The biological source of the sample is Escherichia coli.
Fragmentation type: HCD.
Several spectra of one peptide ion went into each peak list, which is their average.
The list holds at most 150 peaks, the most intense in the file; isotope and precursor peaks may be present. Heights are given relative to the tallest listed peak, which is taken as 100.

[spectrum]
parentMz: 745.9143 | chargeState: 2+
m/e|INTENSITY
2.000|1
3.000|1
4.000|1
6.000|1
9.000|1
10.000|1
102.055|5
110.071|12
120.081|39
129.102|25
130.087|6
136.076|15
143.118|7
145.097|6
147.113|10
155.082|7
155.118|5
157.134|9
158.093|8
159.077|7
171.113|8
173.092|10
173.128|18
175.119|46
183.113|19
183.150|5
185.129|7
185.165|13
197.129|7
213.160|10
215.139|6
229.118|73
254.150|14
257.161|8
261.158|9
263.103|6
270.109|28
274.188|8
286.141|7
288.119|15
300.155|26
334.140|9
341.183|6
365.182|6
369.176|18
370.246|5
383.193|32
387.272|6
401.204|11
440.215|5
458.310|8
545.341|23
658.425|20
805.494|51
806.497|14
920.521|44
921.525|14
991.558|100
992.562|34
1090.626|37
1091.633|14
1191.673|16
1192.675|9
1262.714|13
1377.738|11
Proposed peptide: IDATVADFLSALVR
Probability correct: 99%
Modifications: none | Molecular formula: C67H111N17O21 | Theoretical neutral mass: 1489.8140 Da | Share of listed intensity explained: 82% | Bonds covered: 13 of 13 | Protein: Small-conductance mechanosensitive channel (mscS, P0C0S1) | Location: 61-74
What each peak is: 175.119: y1; 274.188: y2; 387.272: y3; 458.310: y4; 545.341: y5; 658.425: y6; 805.494: y7; 920.521: y8; 991.558: y9; 1090.626: y10; 1191.673: y11; 1262.714: y12; 1377.738: y13; 229.118: b2; 300.155: b3; 401.204: b4; 158.093: y1-17; 257.161: y2-17; 370.246: y3-17; 383.193: b4-18; 143.118: int VA-28; 145.097: int AT-28; 155.082: int AT-18; 157.134: int AL-28; 159.077: int SA; 171.113: int VA; 173.092: int AT; 185.129: int AL; 185.165: int LV-28; 213.160: int LV; 261.158: int FL; 263.103: int DF; 270.109: int DAT-18; 286.141: int VAD; 288.119: int DAT; 334.140: int ADF; 120.081: imm(F); 806.497: y7 iso1; 921.525: y8 iso1; 992.562: y9 iso1; 1091.633: y10 iso1; 1192.675: y11 iso1